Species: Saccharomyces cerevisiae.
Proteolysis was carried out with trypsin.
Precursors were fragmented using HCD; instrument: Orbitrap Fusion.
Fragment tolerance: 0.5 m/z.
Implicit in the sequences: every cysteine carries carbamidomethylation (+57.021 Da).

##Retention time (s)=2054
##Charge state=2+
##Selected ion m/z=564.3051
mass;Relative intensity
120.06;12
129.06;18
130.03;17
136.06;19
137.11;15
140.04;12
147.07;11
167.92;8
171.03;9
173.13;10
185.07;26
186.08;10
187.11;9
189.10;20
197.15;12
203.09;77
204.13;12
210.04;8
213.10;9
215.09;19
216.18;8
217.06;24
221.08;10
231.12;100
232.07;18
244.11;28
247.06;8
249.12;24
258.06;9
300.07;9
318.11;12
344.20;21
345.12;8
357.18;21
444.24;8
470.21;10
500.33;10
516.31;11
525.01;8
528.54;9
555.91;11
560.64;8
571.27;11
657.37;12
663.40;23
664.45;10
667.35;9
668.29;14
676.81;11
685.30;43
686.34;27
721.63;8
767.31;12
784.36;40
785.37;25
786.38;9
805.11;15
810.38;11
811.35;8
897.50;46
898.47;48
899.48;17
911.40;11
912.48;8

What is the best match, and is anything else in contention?
TELVNTLSDK[Label:13C(6)15N(2)]
Estimated confidence: secure, 99%
Other contenders: nothing close

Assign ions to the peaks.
{"203.09": "a2", "213.10": "b2-H2O", "231.12": "b2", "344.20": "b3", "357.18": "y3", "470.21": "y4", "571.27": "y5", "667.35": "y6-H2O", "668.29": "y6-NH3", "685.30": "y6", "784.36": "y7", "785.37": "y7 M+1", "897.50": "y8"}